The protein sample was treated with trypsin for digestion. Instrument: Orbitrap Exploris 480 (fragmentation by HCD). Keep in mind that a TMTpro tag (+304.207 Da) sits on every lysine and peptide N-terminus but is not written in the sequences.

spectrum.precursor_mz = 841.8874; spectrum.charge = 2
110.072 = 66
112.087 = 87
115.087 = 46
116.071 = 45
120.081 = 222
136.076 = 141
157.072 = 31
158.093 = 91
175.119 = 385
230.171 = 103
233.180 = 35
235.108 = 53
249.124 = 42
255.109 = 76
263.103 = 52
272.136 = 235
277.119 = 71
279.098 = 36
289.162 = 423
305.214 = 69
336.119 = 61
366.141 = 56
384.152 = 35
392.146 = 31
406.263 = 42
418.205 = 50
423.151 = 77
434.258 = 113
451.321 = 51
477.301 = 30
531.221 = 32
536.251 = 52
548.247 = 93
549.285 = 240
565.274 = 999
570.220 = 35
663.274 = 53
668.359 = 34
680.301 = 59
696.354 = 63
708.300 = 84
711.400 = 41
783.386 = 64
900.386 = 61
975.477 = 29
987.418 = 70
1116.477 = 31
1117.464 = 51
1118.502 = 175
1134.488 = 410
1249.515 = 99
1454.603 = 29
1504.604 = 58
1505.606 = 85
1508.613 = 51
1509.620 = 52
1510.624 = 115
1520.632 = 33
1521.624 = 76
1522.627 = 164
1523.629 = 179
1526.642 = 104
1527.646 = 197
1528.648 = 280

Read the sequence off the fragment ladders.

With a charge of 2+, the precursor at m/z 841.8874 amounts to 1681.760 Da as a neutral molecule.

In the y series, reading runs from the C-terminus and begins at water plus a proton (19.018):
y1 175.119: +156.101 = R
y2 289.162: +114.043 = N
y3 418.205: +129.043 = E
y4 565.274: +147.069 = F
y5 680.301: +115.027 = D
y7 900.386: +220.085 = a gap consistent with G + Y
y8 987.418: +87.032 = S
y9 1134.488: +147.070 = F
y10 1249.515: +115.027 = D
How far from the last y ion to MH+? 433.25 = E with the terminal +304.21

From a start of one proton (1.007), the b ions read from the N-terminal end:
b1 434.258: +433.251 = E with the terminal +304.21
b2 549.285: +115.027 = D
b3 696.354: +147.069 = F
b4 783.386: +87.032 = S
b? 1118.502: +335.116 = a gap that this step does not resolve

These steps get as far as EDFS(220.085 Da)DFENR, leaving the gaps open.

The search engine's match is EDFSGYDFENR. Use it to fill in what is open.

- GY: calculated 220.085, observed 220.085
The whole peptide comes to 1681.754 Da, against 1681.760 measured.

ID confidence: very strong
Peak annotations: imm(R-NH3) at 112.087, imm(F) at 120.081, imm(Y) at 136.076, y_1-NH3 at 158.093, y_1 at 175.119, internal FS at 235.108, internal FE-CO at 249.124, internal DF at 263.103, y_2-NH3 at 272.136, internal FE at 277.119, internal YD at 279.098, y_2 at 289.162, cleaved tag at 305.214, internal GYD at 336.119, internal DFE at 392.146, a_1 at 406.263, y_3 at 418.205, internal SGYD at 423.151, b_1 at 434.258, y_4-NH3 at 548.247, b_2 at 549.285, y_4 at 565.274, y_5-NH3 at 663.274, a_3 at 668.359, y_5 at 680.301, b_3 at 696.354, b_4 at 783.386, y_7 at 900.386, y_8 at 987.418, y_9-H2O at 1116.477, y_9-NH3 at 1117.464, b_7 at 1118.502, y_9 at 1134.488, y_10 at 1249.515